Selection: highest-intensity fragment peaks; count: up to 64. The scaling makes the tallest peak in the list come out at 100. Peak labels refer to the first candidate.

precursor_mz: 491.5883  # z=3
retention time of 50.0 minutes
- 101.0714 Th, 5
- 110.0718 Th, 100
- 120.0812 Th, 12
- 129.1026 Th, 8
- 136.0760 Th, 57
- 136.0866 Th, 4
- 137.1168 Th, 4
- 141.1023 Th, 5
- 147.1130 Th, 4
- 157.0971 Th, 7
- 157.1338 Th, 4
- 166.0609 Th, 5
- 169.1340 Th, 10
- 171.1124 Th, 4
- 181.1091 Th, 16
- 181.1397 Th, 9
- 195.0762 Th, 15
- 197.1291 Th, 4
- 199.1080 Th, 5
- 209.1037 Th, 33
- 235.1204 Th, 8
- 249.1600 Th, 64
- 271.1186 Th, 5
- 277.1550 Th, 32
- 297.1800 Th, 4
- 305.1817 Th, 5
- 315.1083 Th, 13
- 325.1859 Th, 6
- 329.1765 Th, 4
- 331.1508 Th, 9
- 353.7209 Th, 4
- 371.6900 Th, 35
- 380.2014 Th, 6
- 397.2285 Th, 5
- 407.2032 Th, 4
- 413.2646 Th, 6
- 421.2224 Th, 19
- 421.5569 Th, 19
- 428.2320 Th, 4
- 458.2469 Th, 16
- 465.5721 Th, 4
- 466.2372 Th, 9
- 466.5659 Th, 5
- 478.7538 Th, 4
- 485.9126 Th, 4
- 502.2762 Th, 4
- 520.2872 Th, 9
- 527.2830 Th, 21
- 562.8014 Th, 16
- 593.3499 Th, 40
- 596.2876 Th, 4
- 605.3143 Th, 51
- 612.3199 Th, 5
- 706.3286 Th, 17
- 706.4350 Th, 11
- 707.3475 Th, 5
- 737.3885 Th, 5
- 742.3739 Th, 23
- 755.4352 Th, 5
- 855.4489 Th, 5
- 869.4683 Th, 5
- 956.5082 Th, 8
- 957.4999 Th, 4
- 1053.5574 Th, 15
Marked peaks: immonium H 110.0718, immonium Y 136.0760, y4 605.3143, y5^2 371.6900, int. HA 209.1037, y5 742.3739, y8^2 527.2830, y10^3+i 421.5569, y10^3 421.2224, int. HA-28 181.1091, y9^2 562.8014, y3 458.2469, y8 1053.5574, b2-17 195.0762, immonium F 120.0812, b3-18 331.1508, y1 181.1397, y7 956.5082, int. PH 235.1204, int. PT 199.1080, int. HAPT 407.2032, y6^2 428.2320, y7^2 478.7538, precursor-17^3 485.9126, int. PT-28 171.1124
Putative IDs:
1. NPHAPTIHFNYR[Label:13C(6)] [very strong]
PTMs: a heavy SILAC label on R12 | Molecular formula: C61[13C]6H95N21O17 | Calculated monoisotopic mass: 1471.7416 Da | Precursor error: +1.0 ppm | Bonds covered: 9 of 11 | Protein: Oxygen-dependent coproporphyrinogen-III oxidase, mitochondrial (CPOX, P36551) | Residues: 251-262

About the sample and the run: Source species: Homo sapiens. Recorded for this sample: strain: SNU-1; material: cells; health: stomach cancer; fraction: fraction 7. Enzymatic digestion was performed using trypsin. Instrument = Q Exactive; fragmentation = HCD.